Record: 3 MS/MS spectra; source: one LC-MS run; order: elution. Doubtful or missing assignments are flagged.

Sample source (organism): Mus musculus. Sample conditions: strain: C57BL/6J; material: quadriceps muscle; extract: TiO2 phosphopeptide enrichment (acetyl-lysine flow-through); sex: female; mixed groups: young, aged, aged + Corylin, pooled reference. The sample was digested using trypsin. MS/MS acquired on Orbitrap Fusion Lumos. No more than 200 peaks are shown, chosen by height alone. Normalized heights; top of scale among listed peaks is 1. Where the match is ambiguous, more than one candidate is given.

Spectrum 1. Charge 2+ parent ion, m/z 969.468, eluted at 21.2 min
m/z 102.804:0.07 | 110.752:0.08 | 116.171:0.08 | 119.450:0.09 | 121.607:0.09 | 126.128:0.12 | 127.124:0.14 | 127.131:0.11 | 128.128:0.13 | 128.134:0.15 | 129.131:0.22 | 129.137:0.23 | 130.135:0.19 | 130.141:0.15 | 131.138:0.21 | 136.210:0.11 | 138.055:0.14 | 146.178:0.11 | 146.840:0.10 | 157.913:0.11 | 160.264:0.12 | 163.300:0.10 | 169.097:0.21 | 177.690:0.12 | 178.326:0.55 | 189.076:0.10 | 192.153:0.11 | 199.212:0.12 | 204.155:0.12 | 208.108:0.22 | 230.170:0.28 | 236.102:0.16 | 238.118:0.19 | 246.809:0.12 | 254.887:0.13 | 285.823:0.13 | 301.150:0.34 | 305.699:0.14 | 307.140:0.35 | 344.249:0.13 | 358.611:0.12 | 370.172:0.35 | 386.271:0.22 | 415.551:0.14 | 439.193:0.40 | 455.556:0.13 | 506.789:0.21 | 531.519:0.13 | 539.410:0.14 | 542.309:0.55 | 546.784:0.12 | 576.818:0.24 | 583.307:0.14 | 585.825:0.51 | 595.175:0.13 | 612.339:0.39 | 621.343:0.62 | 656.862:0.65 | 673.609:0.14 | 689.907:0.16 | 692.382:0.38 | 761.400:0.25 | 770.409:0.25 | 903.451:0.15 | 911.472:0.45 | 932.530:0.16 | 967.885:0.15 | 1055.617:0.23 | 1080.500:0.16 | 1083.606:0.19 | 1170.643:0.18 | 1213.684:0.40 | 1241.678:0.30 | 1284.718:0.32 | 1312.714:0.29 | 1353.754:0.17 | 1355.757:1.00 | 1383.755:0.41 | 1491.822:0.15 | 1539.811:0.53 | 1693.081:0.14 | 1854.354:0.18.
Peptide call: (+229.16)-RPAASSAAAASAAASS(+79.97)PAGG (85%); or something else (15%)
Species: Mus musculus
Order taken from the database: P2-A10, S15-S16, P17-G20
Peaks accounted for: a14 at 1355.757, b13^2+ at 656.862, b12^2+ at 621.343, b10^2+ at 542.309, b16-98 at 1539.811, b11^2+ at 585.825, b14 at 1383.755, a12 at 1213.684, b12-18^2+ at 612.339, b14^2+ at 692.382, y5-98 at 370.172, y4 at 301.150, a13 at 1284.718, b12 at 1241.678, b13 at 1312.714, cleaved tag at 230.170, b16-98^2+ at 770.409, b11-18^2+ at 576.818, a10 at 1055.617, reporter at 129.137, b1 at 386.271, reporter at 129.131, reporter at 131.138, reporter at 130.135, b10 at 1083.606, b11 at 1170.643, reporter at 128.134, reporter at 130.141, reporter at 127.124, reporter at 128.128, reporter at 126.128, reporter at 127.131

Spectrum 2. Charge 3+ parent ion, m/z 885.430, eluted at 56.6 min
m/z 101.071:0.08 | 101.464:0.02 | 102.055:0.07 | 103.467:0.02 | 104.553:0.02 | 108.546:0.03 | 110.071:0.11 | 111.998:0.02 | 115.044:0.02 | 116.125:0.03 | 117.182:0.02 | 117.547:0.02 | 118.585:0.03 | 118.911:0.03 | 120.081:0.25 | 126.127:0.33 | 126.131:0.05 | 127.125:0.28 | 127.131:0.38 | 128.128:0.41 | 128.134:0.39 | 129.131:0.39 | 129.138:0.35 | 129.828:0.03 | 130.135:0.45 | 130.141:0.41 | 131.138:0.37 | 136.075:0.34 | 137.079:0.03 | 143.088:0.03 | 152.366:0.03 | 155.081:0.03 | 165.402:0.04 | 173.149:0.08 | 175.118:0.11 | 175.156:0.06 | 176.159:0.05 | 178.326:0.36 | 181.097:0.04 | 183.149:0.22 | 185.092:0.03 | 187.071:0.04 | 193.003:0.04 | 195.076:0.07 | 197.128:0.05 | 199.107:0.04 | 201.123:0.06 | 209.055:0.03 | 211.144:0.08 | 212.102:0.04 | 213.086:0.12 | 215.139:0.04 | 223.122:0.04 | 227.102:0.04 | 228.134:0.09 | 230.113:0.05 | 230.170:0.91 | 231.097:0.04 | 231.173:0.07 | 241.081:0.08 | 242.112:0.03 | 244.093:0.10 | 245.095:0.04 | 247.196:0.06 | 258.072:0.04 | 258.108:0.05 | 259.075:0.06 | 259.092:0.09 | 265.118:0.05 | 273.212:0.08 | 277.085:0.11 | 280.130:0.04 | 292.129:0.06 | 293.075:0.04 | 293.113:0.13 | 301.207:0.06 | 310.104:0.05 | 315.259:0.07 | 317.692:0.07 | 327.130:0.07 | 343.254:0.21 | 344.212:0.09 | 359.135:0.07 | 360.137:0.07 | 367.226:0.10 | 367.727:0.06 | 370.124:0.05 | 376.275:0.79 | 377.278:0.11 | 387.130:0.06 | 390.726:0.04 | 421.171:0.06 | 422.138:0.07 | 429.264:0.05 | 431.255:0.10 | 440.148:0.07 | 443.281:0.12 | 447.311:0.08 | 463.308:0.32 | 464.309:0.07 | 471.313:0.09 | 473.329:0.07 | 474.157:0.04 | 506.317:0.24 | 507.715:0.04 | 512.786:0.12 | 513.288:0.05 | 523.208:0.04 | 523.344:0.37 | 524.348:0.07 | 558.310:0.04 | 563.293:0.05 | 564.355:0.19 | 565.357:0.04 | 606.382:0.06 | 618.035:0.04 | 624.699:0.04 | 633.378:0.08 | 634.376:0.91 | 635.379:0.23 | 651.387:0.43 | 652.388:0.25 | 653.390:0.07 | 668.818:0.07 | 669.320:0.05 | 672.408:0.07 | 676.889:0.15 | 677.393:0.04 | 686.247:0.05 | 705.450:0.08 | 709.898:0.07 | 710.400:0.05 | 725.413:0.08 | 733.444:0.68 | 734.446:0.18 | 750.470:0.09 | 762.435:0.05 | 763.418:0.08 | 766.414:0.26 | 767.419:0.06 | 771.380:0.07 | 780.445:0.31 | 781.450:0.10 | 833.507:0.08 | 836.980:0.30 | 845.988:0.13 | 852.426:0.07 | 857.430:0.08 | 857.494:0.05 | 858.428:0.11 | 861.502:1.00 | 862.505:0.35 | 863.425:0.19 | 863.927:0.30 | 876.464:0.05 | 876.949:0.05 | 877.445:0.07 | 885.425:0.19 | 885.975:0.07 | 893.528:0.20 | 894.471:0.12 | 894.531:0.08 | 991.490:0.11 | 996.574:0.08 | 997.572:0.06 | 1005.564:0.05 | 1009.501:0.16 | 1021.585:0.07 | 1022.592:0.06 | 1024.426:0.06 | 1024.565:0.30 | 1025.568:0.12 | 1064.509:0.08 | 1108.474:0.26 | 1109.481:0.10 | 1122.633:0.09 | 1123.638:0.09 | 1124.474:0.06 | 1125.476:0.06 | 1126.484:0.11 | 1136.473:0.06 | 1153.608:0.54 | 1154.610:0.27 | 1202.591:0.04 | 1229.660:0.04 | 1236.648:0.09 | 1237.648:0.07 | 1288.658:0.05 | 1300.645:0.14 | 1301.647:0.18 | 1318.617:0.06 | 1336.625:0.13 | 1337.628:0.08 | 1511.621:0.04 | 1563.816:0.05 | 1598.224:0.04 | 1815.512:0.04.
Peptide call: (+229.16)-LYQVQYEMPLC(+45.99)DQDSTSK(+229.16) picked at isotope +2 (99%)
Species: Mus musculus
Order taken from the database: M8-C11
Peaks accounted for: b5 at 861.502, b3 at 634.376, cleaved tag at 230.170, y1 at 376.275, b4 at 733.444, b7 at 1153.608, reporter at 130.135, y4 at 651.387, reporter at 130.141, reporter at 128.128, reporter at 128.134, reporter at 129.131, reporter at 127.131, reporter at 131.138, reporter at 129.138, b5 M+1 at 862.505, imm Y at 136.075, reporter at 126.127, y2 at 463.308, b6 at 1024.565, reporter at 127.125, b7 M+1 at 1154.610, y5 at 766.414, y4 M+1 at 652.388, b2 at 506.317, b3 M+1 at 635.379, internal PL-28 at 183.149, b1 at 343.254, y3 at 564.355, b4 M+1 at 734.446, y7 at 1009.501, internal YE at 293.113, y6 at 894.471, b6 M+1 at 1025.568, y1 M+1 at 377.278, y7-18 at 991.490, internal DQ at 244.093, internal QV at 228.134, a4 at 705.450, imm Q at 101.071, y4-18 at 633.378, a5 at 833.507, a6 at 996.574, internal PL at 211.144, imm E at 102.055, y4 M+2 at 653.390, y6-17 at 877.445, cleaved tag M+1 at 231.173, y2 M+1 at 464.309, a1 at 315.259, a3 at 606.382, a6 M+1 at 997.572, internal YQ at 292.129, internal QYE at 421.171, y5 M+1 at 767.419, reporter at 126.131, internal YE-28 at 265.118, y6-18 at 876.464, y3 M+1 at 565.357, internal DQ M+1 at 245.095, imm Y M+1 at 137.079

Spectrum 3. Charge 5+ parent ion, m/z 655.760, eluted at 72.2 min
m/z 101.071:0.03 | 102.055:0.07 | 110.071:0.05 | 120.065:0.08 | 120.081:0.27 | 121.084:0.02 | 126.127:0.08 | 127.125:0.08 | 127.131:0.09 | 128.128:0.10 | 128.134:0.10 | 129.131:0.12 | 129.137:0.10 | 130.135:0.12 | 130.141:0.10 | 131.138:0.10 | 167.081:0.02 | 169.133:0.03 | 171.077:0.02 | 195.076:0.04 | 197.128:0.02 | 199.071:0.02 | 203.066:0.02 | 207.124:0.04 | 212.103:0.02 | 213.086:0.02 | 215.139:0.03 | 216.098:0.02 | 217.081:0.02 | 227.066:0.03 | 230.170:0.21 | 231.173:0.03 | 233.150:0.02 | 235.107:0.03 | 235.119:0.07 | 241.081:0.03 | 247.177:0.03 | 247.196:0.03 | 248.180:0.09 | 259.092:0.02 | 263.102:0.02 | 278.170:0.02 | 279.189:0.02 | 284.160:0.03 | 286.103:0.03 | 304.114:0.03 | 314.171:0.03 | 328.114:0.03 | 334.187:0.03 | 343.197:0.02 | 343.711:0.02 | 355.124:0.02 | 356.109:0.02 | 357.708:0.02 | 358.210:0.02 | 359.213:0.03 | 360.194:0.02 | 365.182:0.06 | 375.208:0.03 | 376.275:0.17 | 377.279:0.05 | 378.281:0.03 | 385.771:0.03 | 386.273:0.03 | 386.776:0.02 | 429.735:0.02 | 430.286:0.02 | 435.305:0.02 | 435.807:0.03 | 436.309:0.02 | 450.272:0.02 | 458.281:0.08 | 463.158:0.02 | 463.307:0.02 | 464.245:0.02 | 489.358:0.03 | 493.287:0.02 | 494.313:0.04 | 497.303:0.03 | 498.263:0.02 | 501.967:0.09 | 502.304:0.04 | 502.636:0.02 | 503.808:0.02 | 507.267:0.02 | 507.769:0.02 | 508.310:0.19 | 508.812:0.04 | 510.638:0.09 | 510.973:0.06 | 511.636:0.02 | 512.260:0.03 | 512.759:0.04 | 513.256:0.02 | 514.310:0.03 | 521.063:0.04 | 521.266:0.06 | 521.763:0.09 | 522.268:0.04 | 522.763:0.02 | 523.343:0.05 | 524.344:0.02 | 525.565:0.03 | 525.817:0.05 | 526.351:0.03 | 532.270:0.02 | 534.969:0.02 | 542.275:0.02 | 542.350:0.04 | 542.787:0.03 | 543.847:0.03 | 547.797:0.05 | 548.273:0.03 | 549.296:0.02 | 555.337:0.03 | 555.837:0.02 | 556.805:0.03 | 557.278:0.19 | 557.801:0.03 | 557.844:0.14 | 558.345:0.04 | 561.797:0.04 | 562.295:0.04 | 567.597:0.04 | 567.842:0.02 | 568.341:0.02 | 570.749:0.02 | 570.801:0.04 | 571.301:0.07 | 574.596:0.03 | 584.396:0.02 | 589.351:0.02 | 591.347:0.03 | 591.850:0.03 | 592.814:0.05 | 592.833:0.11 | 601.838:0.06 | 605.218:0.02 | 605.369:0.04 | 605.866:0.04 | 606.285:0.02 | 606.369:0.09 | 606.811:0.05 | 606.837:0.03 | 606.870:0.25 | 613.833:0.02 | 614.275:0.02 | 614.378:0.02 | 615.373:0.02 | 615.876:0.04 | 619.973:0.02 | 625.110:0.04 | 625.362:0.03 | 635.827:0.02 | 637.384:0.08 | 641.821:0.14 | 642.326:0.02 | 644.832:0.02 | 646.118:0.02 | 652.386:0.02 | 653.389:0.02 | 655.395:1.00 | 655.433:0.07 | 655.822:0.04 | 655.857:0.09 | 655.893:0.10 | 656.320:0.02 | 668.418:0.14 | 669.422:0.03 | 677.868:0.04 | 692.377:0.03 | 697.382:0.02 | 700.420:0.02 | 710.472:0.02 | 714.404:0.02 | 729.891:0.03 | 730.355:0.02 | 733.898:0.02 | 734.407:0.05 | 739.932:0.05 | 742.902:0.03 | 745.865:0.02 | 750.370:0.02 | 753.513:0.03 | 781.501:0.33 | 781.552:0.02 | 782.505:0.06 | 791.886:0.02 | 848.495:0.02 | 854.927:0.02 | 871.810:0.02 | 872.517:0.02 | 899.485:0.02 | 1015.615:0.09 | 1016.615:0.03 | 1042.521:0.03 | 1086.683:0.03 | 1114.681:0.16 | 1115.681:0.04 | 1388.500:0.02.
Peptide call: (+229.16)-EVPLLPHVPPTS(+79.97)PPK(+229.16)SPVSDTLSGALT (65%); or (+229.16)-EVPLLPHVPPT(+79.97)SPPK(+229.16)SPVSDTLSGALT (15%); or (+229.16)-EVPLLPHVPPTSPPK(+229.16)S(+79.97)PVSDTLSGALT (5%); or something else (15%)
Positional isomers that this scan does not fully resolve.
Species: Mus musculus
Peaks accounted for, taking the likeliest candidate: b5 at 781.501, cleaved tag at 230.170, b7^2+ at 508.310, b8 at 1114.681, b8^2+ at 557.844, b4 at 668.418, reporter at 130.135, reporter at 129.131, reporter at 129.137, reporter at 128.134, reporter at 130.141, reporter at 131.138, reporter at 128.128, b9^2+ at 606.369, reporter at 127.131, b7 at 1015.615, y1 at 120.065, reporter at 126.127, reporter at 127.125, b2 at 458.281, y1-18 at 102.055, b5 M+1 at 782.505, imm H at 110.071, b12-98^2+ at 739.932, b7^2+ M+1 at 508.812, b8 M+1 at 1115.681, b8^2+ M+1 at 558.345, internal PK(+229.16)S at 542.350, b7 M+1 at 1016.615, y2-18 at 215.139, b4 M+1 at 669.422, internal SPV at 284.160, internal PHV at 334.187, a8 at 1086.683, b3 at 555.337, internal SDT at 304.114, internal SDT-18 at 286.103, b1 at 359.213, cleaved tag M+1 at 231.173, b20^3+ at 871.810, internal SGA at 216.098, a2 at 430.286, internal PPTS(+79.97) at 463.158, y2 at 233.150, y4-18 at 343.197